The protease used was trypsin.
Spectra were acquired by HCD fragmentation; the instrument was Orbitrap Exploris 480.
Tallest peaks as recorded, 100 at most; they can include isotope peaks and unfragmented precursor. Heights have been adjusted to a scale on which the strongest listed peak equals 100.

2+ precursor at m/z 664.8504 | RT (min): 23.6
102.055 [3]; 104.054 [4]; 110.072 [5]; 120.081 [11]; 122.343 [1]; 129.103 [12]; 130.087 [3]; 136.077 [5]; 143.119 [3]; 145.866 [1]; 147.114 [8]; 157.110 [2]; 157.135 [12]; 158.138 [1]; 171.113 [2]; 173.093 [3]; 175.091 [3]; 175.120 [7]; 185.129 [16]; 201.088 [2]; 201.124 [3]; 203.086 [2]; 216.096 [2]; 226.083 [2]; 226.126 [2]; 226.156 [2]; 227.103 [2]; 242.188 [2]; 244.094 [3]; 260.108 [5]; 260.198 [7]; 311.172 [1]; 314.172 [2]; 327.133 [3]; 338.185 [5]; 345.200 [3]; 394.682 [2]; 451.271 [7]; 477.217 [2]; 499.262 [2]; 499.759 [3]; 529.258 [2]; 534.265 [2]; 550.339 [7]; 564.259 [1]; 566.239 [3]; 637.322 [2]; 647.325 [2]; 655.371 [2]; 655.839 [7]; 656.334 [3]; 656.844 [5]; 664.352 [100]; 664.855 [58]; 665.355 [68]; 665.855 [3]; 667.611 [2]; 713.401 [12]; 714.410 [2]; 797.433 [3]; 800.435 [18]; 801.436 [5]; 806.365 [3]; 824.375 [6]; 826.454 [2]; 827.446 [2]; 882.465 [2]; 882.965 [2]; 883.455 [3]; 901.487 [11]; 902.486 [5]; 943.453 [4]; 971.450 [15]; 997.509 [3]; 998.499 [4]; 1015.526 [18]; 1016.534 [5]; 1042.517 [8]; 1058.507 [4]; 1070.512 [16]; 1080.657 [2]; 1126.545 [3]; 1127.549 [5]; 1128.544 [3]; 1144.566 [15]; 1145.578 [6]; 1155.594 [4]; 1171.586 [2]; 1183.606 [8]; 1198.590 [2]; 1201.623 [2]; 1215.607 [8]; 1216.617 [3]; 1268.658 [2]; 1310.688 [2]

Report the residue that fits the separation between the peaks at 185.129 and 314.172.
The gap comes to 129.043. The residue that fits is glutamate (E), residue mass 129.043.

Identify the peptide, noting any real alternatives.
  LAENTSYVLYR, probability 0.99

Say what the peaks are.
imm(E): 102.055
imm(Y): 136.077
y1-H2O: 157.110
a2: 157.135
a2 13C: 158.138
AE-CO internal: 173.093
y1: 175.120
b2: 185.129
AE internal: 201.088
EN-H2O internal: 226.083
EN internal: 244.094
b3: 314.172
y2: 338.185
y3: 451.271
y8-H2O^2: 499.262
y8-NH3^2: 499.759
b5: 529.258
y4: 550.339
precursor-H2O^2: 655.839
precursor-H2O^2 13C: 656.334
y5: 713.401
y5 13C: 714.410
y6: 800.435
y6 13C: 801.436
y7: 901.487
y7 13C: 902.486
y8-H2O: 997.509
y8-NH3: 998.499
y8: 1015.526
y8 13C: 1016.534
y9-H2O: 1126.545
y9-NH3: 1127.549
y9-NH3 13C: 1128.544
y9: 1144.566
y9 13C: 1145.578
y10-NH3: 1198.590
y10: 1215.607
y10 13C: 1216.617

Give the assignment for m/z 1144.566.
m/z 1144.566 corresponds to y9, i.e. the last 9 residues (ENTSYVLYR), charge 1+.